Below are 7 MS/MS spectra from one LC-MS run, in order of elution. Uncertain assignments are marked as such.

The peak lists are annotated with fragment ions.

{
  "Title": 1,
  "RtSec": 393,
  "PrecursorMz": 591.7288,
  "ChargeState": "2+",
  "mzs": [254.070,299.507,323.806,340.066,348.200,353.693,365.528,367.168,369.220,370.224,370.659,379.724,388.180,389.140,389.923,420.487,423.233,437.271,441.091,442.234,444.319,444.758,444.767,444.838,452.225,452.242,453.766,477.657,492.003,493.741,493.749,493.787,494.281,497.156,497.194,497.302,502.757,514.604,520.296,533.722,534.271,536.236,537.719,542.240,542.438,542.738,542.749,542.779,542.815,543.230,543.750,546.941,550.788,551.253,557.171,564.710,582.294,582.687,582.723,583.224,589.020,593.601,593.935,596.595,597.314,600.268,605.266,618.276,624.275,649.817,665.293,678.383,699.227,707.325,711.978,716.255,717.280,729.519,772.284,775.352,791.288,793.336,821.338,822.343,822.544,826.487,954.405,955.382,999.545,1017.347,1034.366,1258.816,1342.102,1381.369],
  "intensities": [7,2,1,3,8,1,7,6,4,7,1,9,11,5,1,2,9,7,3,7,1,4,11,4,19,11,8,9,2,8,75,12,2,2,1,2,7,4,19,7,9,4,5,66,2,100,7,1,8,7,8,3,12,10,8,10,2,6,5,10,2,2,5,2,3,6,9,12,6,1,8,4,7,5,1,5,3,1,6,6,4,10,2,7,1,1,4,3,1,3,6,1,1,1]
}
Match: unassigned

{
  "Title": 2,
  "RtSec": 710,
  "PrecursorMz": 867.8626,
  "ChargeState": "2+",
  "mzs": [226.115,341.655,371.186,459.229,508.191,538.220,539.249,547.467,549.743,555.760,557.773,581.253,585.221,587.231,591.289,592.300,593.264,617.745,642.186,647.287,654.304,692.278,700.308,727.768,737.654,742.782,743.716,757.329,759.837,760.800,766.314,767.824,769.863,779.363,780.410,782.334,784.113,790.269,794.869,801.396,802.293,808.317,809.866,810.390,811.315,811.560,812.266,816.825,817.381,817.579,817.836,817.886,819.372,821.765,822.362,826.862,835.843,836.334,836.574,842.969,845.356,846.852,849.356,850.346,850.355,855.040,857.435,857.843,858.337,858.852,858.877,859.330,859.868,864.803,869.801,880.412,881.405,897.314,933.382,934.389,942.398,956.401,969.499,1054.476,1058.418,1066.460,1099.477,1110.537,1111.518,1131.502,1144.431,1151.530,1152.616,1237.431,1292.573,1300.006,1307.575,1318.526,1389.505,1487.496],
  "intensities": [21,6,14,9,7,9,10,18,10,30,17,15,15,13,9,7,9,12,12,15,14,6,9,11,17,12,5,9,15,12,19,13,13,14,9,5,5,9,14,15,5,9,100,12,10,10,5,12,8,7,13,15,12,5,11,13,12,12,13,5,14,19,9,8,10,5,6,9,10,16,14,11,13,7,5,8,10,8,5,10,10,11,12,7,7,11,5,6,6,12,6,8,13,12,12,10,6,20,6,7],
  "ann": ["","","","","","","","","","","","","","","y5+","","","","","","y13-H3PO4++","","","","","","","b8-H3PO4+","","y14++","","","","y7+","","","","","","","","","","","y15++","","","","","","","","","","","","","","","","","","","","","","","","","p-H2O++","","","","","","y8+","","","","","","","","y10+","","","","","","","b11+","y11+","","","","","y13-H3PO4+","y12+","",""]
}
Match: LTDSS(+79.97)PSSTSTSNSQR (70%); else LTDS(+79.97)SPSSTSTSNSQR (20%)
The site of the modification is ambiguous.

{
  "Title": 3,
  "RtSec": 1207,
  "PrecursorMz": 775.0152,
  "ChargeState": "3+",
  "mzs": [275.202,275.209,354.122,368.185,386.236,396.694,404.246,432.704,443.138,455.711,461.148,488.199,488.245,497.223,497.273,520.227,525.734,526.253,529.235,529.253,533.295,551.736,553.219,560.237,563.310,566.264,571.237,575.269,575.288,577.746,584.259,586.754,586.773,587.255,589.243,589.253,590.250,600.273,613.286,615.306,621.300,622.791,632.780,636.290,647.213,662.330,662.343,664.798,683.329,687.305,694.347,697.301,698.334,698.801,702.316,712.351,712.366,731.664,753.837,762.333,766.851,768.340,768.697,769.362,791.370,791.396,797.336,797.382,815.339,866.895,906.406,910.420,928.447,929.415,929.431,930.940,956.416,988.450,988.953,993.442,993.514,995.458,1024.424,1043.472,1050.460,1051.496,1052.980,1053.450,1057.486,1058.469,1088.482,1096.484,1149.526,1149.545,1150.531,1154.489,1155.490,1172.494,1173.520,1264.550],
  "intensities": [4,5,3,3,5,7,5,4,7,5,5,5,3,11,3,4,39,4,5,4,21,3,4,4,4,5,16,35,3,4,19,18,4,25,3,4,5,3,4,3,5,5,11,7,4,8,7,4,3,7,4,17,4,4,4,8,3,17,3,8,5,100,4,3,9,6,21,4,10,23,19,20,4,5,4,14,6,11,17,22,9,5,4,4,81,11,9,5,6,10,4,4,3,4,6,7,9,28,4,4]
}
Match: unknown
Some peaks fit a peptide that may have been co-isolated: ESEDKPEIEDVGSDEEEEKK (3+), giving 275.209: y2+, 461.148: b4+, 533.295: y4+, 589.243: b5+, 815.339: b7+, 906.406: y7+, 993.442: y8+, 1050.460: y9+, 1149.526: y10+, 1172.494: b10+, 1264.550: y11+

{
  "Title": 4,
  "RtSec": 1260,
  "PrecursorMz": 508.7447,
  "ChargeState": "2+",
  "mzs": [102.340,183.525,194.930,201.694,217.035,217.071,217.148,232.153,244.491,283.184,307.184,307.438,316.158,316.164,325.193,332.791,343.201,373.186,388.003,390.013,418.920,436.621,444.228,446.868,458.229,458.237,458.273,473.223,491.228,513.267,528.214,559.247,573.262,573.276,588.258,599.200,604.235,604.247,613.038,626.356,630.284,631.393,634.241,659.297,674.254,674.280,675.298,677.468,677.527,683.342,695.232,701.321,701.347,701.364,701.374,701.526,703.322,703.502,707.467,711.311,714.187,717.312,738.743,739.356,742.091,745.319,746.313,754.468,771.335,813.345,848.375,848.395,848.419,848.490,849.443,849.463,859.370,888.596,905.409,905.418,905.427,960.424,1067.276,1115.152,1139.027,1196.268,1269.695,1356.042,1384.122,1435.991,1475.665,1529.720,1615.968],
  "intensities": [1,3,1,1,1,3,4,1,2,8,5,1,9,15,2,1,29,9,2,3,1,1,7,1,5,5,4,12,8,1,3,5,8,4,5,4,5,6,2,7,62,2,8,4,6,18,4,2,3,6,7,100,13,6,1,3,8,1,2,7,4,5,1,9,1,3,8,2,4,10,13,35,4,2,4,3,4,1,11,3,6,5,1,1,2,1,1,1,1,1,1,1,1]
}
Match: unidentified

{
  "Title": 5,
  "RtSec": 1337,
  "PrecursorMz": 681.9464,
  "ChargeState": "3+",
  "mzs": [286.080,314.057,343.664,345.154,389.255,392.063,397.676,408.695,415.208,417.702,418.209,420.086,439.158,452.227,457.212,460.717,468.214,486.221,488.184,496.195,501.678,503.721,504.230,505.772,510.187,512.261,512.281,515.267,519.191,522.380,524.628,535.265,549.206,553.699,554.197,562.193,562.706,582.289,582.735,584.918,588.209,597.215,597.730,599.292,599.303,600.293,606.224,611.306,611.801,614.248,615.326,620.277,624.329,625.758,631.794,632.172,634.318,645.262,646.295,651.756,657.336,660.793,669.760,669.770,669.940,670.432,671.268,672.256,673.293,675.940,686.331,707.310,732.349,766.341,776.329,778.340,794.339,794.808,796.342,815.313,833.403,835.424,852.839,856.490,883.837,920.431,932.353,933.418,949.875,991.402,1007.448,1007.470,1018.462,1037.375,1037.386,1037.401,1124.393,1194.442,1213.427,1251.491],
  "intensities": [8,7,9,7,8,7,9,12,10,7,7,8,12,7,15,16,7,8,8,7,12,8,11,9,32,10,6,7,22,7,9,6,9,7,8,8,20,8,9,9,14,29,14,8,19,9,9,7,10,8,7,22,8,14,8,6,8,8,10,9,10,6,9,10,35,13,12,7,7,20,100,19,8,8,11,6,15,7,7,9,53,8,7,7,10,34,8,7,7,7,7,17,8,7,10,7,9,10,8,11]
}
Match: no peptide assigned

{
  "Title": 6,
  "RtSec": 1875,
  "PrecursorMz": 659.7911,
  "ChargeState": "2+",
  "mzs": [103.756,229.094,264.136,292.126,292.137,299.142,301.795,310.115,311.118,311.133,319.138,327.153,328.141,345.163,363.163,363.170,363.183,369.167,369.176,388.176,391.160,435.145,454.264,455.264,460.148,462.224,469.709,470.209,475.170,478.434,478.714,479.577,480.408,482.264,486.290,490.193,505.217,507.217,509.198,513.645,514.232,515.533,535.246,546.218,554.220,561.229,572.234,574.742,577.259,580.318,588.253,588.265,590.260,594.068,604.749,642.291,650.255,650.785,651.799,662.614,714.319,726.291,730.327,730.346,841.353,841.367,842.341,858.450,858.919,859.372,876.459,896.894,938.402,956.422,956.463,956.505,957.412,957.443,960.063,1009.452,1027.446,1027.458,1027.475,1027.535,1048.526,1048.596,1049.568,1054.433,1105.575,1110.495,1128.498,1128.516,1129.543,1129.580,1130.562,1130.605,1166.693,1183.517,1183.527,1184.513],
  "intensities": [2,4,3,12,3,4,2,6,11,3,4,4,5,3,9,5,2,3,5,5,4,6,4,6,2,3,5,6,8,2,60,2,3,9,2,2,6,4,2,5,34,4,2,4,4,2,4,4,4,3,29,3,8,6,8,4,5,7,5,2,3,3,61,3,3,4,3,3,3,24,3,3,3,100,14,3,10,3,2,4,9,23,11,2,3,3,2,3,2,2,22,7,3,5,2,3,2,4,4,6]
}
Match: no reliable match

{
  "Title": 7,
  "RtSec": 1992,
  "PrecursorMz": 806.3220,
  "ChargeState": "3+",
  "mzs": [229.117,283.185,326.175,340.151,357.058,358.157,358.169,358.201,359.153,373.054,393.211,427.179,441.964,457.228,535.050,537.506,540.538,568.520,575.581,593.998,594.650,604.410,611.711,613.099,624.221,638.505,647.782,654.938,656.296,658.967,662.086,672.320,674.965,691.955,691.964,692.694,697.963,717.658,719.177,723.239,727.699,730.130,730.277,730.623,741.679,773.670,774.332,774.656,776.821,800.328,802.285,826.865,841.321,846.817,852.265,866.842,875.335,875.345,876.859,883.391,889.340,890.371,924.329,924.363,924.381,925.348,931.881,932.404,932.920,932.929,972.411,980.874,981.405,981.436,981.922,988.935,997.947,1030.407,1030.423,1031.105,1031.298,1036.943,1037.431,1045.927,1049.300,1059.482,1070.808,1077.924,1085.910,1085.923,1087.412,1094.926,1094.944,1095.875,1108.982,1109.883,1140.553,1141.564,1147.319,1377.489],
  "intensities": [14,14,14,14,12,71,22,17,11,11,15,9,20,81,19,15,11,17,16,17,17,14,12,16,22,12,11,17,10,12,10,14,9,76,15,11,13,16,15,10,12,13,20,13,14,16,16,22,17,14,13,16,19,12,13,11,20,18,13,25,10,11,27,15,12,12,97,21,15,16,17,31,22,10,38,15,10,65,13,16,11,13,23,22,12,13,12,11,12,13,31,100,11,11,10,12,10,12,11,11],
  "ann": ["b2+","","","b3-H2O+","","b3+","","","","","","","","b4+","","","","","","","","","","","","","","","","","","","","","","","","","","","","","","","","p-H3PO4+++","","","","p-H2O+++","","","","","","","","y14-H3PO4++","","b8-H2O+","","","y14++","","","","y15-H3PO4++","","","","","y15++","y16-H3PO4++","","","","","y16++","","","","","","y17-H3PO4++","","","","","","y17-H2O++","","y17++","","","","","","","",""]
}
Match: DIEVLSEDTDY(+79.97)EEDEVT(+79.97)KK (40%); else DIEVLS(+79.97)EDTDY(+79.97)EEDEVTKK (5%); else DIEVLSEDT(+79.97)DY(+79.97)EEDEVTKK (5%); else DIEVLS(+79.97)EDT(+79.97)DYEEDEVTKK (5%)
The site of the modification is ambiguous.

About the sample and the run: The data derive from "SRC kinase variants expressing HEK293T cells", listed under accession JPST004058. Source species: Homo sapiens. Proteolysis: trypsin.